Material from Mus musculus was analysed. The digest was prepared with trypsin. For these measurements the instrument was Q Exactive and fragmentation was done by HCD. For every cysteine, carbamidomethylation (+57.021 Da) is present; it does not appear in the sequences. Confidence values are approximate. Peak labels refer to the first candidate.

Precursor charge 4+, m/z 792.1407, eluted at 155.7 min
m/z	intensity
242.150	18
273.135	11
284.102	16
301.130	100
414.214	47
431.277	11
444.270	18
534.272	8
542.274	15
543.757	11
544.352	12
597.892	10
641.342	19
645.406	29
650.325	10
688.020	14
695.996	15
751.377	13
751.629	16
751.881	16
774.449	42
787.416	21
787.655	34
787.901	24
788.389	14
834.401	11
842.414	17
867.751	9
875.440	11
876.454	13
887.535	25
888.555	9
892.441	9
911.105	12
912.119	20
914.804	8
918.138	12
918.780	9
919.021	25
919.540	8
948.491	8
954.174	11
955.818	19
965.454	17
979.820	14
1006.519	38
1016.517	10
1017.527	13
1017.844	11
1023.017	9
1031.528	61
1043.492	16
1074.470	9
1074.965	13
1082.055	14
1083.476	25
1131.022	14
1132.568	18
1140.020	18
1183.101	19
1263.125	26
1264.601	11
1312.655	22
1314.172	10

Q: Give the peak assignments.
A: 431.277 (y3 +QRK); 544.352 (y4 +L); 645.406 (y5 +T); 774.449 (y6 +E); 887.535 (y7 +L); 444.270 (y7++); 1031.528 (y17++); 688.020 (y17+++); 1082.055 (y18++ +T); 1132.568 (y19++ +T); 1183.101 (y20++ +T); 1263.125 (y21++ +C); 842.414 (y21+++); 1312.655 (y22++ +V); 875.440 (y22+++); 955.818 (y24+++ +IQ); 751.377 (y25++++ +H); 301.130 (b2 +YH); 414.214 (b3 +I); 542.274 (b4 +Q); 641.342 (b5 +V); 1083.476 (b18++); 1140.020 (b19++ +I); 1023.017 (y17-NH3++); 543.757 (b9-H2O++); 1074.470 (b18-H2O++); 1074.965 (b18-NH3++); 1131.022 (b19-H2O++); 273.135 (a2); 242.150 (internal IQ); 751.629 (y25++++ isotope); 751.881 (y25++++ 2nd isotope)

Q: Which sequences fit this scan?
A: YHIQVCTTTPCMLRDSDSILETLQRK - 99%